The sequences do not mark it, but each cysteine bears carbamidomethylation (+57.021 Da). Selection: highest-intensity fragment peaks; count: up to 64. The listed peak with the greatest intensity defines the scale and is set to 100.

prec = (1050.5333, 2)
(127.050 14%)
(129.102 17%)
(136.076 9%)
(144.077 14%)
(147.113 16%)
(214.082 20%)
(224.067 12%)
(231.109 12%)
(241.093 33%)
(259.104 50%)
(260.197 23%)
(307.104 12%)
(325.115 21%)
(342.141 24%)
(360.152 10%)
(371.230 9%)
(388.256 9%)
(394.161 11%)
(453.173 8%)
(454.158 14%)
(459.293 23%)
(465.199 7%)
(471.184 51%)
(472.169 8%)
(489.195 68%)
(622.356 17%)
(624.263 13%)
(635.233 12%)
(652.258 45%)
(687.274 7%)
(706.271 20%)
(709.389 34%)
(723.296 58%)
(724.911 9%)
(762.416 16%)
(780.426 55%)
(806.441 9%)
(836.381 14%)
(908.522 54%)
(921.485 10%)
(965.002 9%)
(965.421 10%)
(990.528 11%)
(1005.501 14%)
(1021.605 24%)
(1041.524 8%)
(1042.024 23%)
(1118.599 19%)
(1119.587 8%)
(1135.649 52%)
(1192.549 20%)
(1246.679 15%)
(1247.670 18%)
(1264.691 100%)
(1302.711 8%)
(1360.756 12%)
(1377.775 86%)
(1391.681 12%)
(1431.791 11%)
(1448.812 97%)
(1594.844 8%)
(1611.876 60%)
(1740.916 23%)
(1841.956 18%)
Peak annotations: none
Assignment: no peptide assigned

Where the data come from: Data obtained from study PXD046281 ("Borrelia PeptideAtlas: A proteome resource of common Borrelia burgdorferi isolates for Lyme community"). The biological source of the sample is Borreliella burgdorferi. Conditions of this sample: run type: fraction series; strain: B31-5A4; extract: total proteome, high pH reversed-phase fractionation; fraction: fraction 5.